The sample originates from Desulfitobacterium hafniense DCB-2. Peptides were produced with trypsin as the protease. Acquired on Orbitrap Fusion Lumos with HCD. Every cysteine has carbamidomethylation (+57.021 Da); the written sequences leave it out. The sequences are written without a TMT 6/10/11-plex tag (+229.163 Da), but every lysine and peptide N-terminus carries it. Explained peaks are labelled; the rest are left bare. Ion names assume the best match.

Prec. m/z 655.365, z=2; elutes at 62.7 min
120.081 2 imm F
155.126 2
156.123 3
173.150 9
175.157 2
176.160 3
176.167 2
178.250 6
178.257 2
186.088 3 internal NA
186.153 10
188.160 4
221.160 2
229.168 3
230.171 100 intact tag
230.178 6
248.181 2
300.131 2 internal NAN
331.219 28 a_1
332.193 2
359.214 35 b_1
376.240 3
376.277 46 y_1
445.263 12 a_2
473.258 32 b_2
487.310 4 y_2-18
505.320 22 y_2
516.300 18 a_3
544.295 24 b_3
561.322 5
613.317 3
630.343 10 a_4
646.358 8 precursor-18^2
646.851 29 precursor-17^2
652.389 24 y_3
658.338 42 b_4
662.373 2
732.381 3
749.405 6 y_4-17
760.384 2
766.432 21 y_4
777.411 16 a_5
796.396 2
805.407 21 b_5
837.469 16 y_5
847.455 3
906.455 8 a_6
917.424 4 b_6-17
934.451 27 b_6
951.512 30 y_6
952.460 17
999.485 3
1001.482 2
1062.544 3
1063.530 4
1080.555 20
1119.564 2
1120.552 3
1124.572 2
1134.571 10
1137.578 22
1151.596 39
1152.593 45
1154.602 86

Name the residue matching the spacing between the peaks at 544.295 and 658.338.
The residue mass of asparagine (N) is 114.043, which matches the gap of 114.043.

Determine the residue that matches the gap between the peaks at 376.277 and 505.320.
For a gap of 129.043, the match is glutamate (E), with residue mass 129.043.

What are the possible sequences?
ENANFEK (confident)

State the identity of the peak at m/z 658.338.
Ion b_4 is the peak at m/z 658.338: the first 4 residues (ENAN), charge 1+.

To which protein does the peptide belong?
Elongation factor G (Dhaf_2972, B8FYS2), residues 139 to 145.